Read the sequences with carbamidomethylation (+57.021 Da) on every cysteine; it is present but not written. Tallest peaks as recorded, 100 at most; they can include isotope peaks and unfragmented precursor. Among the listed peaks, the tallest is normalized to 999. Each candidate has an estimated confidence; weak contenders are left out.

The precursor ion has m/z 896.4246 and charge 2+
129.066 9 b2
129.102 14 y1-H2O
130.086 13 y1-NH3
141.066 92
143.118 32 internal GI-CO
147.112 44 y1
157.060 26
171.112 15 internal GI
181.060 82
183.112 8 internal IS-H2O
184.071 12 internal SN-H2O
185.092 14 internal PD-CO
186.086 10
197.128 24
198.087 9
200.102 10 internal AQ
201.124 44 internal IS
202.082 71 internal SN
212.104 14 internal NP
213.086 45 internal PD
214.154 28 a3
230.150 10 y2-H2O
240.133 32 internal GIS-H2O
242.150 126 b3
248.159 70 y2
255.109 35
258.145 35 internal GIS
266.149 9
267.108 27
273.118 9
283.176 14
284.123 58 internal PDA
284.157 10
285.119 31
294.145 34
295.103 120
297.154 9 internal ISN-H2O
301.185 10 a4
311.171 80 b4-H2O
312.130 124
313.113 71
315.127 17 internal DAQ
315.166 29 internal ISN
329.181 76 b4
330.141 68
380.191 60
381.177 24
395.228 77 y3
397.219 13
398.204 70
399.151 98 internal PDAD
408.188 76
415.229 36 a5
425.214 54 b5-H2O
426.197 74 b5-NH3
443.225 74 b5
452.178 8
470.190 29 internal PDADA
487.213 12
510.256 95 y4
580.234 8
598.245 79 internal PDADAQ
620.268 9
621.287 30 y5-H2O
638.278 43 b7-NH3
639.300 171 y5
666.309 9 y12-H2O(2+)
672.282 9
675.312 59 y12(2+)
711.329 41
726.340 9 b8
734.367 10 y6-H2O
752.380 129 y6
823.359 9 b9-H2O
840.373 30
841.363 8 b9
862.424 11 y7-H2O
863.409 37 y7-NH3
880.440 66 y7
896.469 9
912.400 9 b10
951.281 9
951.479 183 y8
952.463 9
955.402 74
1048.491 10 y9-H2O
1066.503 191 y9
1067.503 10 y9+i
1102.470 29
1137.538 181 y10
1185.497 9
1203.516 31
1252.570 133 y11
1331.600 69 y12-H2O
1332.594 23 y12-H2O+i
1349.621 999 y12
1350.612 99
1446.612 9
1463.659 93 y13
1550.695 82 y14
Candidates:
1. AGISNPDADAQIEDFTK (confidence 0.99)
Calculated mass: 1790.8323 Da
Matched intensity: 74%
Backbone bonds with an ion: 15 of 16
Stretches of unproven order: A1-G2

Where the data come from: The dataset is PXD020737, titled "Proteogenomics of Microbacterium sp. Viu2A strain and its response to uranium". Sample species: Microbacterium sp. Conditions of this sample: strain: Viu2A. Proteins were cut into peptides with trypsin. The peptides were measured on Q Exactive HF.